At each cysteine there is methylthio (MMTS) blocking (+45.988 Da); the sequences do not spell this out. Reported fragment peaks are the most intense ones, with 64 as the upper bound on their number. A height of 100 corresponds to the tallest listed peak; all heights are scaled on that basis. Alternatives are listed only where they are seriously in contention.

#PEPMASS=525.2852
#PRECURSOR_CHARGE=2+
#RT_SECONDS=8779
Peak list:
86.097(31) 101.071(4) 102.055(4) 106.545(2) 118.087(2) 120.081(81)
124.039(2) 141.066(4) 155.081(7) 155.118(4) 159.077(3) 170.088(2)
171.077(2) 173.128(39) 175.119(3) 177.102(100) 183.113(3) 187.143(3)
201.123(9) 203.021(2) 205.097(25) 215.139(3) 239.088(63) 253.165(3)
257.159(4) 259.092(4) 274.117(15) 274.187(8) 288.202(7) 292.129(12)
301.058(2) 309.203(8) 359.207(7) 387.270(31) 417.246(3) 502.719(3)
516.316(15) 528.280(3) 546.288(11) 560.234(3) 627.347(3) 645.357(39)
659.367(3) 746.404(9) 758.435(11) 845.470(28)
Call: GFSLEELRV
Assignment confidence: 0.99
Could also be: none close
Mods: none
Elemental formula: C47H76N12O15
Calculated mass: 1048.5553 Da
Share of listed intensity explained: 74%
Cleavages seen: 7 of 8
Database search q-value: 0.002
Protein match: Large ribosomal subunit protein eL13 (RPL13, P26373)
Protein positions: 75-83
Taxon: Homo sapiens
Precursor neutral mass: 1048.556 Da
Termini: one end was not made by the enzyme
Order taken from the database: G1-F2
Peaks accounted for: {"imm L/I": 86.097, "imm E": 102.055, "y1": 118.087, "imm F": 120.081, "int. SL-CO": 173.128, "a2": 177.102, "int. SL-H2O": 183.113, "int. SL": 201.123, "b2": 205.097, "y2-NH3": 257.159, "int. EE": 259.092, "b3-H2O": 274.117, "y2": 274.187, "b3": 292.129, "y3": 387.270, "y4": 516.316, "int. EELR": 528.280, "y5-H2O": 627.347, "y5": 645.357, "y6": 758.435, "y7": 845.470}

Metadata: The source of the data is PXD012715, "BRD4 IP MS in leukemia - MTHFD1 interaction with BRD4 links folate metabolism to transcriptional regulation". The sample was sourced from Homo sapiens. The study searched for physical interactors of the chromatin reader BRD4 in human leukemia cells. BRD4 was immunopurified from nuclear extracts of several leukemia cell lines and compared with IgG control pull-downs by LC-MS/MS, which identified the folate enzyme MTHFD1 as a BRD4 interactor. Sample conditions: material: nuclear extract of leukemia cells; treatment: IgG control pull-down; extract: BRD4 immunopurification, on-bead digest. The protease here was trypsin. Instrument: Q Exactive, HCD.